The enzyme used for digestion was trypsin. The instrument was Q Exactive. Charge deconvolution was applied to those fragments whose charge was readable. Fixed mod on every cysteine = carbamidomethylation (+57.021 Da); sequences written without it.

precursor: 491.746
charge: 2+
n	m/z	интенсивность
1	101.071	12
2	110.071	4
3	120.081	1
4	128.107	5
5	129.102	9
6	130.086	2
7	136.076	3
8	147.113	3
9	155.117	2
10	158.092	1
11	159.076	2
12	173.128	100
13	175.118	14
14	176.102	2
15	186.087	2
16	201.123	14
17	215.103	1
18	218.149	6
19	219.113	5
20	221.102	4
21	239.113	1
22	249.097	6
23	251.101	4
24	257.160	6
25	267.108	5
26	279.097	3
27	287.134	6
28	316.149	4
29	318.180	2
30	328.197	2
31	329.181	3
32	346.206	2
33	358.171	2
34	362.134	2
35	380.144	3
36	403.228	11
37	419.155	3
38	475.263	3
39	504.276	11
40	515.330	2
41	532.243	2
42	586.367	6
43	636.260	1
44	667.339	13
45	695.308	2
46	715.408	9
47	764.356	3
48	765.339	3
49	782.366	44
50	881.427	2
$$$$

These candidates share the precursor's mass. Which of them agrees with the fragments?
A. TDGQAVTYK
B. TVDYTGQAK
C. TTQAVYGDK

Answer B: TVDYTGQAK. Series b and y, matched ions: 2 for A, 11 for B and 2 for C.

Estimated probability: 0.99
Peak labels: 101.071 -> immonium Q, 129.102 -> y1-H2O, 130.086 -> y1-NH3, 136.076 -> immonium Y, 147.113 -> y1, 158.092 -> int(GQ-CO), 159.076 -> int(TG), 173.128 -> a2, 186.087 -> int(GQ), 201.123 -> b2, 215.103 -> int(VD), 218.149 -> y2, 251.101 -> int(DY-CO), 279.097 -> int(DY), 287.134 -> int(TGQ), 316.149 -> b3, 328.197 -> y3-H2O, 329.181 -> y3-NH3, 346.206 -> y3, 358.171 -> int(TGQA), 362.134 -> int(DYT-H2O), 380.144 -> int(DYT), 403.228 -> y4, 504.276 -> y5, 667.339 -> y6, 764.356 -> y7-H2O, 765.339 -> b7, 782.366 -> y7, 881.427 -> y8